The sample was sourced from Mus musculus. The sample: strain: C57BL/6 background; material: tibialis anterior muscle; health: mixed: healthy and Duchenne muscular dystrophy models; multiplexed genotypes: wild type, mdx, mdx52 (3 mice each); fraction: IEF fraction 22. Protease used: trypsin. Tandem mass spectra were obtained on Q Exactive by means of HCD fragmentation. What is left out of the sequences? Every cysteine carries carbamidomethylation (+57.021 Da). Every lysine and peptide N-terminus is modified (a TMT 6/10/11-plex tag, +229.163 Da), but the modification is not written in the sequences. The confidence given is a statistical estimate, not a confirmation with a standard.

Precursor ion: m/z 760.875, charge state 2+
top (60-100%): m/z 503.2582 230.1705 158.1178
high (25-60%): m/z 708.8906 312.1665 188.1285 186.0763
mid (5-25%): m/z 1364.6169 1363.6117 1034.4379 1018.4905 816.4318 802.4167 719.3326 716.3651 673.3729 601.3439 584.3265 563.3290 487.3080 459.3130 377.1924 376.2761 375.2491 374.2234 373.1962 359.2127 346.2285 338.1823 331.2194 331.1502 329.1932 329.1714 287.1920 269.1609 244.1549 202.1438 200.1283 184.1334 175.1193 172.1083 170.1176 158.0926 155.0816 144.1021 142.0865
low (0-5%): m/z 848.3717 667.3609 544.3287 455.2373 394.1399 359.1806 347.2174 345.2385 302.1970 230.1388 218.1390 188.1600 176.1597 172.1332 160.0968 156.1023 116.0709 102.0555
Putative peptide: GSIGEETDSSPGR (99%)
Theoretical neutral mass: 1519.7317 Da | Backbone bonds with an ion: 9 of 12 | Observed mass: 1519.735 Da | Peptide ends: one end was not made by the enzyme | Order not fixed by the main ion series: T7-D8, P11-G12
Interpreted peaks: 102.06: imm E | 158.09: y1-NH3 | 175.12: y1 | 230.17: intact tag | 287.19: b1 | 312.17: y3-NH3 | 329.19: y3 | 346.23: a2 | 374.22: b2 | 459.31: a3 | 487.31: b3 | 503.26: y5 | 544.33: b4 | 673.37: b5 | 719.33: y7 | 802.42: b6 | 848.37: y8 | 1018.49: b8 | 1034.44: y10